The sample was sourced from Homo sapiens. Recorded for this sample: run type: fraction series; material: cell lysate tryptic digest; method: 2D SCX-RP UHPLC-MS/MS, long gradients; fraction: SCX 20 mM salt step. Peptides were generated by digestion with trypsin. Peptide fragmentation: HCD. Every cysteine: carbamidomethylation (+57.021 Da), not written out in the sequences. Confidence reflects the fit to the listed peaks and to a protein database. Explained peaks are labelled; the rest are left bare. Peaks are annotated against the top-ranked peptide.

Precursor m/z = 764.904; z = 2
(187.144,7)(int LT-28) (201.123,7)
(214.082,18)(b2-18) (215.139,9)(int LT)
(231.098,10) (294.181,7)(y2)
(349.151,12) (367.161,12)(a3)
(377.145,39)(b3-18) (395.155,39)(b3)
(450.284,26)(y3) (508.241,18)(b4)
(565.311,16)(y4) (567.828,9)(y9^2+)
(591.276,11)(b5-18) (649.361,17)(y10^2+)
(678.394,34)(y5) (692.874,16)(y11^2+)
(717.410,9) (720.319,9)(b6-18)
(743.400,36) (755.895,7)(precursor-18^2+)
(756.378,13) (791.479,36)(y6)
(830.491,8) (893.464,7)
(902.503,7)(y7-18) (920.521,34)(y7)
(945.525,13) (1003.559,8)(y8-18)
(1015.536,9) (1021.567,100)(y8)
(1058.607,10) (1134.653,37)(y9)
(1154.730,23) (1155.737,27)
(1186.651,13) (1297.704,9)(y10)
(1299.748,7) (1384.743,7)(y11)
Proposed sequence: (+43.01)-TSYLTELIDRFK
Chance of being right: 99%
Explained intensity: 72%
Bonds covered: 10 of 11
Neutral mass: 1527.793 Da
Order not fixed by the main ion series: F11-K12
Likely interfering peptide: TELGALDILQMLGR, 2+, precursor 765.42. Ions: 231.098 b2, 717.410 y6, 830.491 y7, 945.525 y8, 1058.607 y9, 1299.748 y12